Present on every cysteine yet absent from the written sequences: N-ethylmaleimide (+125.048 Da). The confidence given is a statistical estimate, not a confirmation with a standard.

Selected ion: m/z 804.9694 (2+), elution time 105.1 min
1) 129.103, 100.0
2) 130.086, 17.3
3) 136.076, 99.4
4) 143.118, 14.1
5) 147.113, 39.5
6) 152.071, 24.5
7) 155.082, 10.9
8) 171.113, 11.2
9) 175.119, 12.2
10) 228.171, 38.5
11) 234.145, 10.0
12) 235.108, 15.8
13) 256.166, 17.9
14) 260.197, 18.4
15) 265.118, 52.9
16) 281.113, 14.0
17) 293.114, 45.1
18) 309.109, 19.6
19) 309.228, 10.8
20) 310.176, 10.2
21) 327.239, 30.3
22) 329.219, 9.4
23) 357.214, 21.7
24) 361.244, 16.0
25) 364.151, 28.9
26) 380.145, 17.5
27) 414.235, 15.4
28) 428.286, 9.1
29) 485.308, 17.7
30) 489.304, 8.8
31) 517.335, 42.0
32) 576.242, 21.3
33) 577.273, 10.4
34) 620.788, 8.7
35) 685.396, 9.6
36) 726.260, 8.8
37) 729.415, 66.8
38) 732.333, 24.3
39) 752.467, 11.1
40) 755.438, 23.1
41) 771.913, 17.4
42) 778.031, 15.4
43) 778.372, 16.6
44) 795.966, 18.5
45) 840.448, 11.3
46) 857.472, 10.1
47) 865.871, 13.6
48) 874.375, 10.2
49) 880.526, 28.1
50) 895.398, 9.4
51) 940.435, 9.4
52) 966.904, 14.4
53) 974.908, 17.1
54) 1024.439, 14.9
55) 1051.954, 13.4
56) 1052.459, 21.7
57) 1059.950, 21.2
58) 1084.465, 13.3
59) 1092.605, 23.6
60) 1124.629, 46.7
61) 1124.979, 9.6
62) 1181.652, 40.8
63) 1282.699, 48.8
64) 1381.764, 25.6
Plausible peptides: {"VKVTGPGIQPN[Deamidated]GVTIK": 0.99}
Mods: deamidation on N11; Calculated monoisotopic mass: 1607.9247 Da; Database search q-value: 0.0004; From protein: Filamin-A (cher, Q9VEN1); Protein positions: 357-372; Species: Drosophila melanogaster; Neutral mass: 1607.924 Da
Peak annotations: y1-H2O = 129.103; y7 = 729.415; y13 = 1282.699; y11 = 1124.629; y5 = 517.335; y12 = 1181.652; y1 = 147.113; b2 = 228.171; b3 = 327.239; b9 = 880.526; y14 = 1381.764; b11 = 1092.605; y15++ = 755.438; precursor-H2O++ = 795.966; y2 = 260.197; b5 = 485.308; y1-NH3 = 130.086; y3 = 361.244; int(GI-CO) = 143.118; y8-NH3 = 840.448; int(GI) = 171.113; b8 = 752.467; int(GP) = 155.082; b3-H2O = 309.228; y8 = 857.472; int(KVT) = 329.219; b4 = 428.286

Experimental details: organism=Drosophila melanogaster. Sample details: strain: S2R+; material: cells; genotype: control knockdown (lacZ dsRNA). The digestion used trypsin. Spectra were recorded on Q Exactive Plus using HCD fragmentation.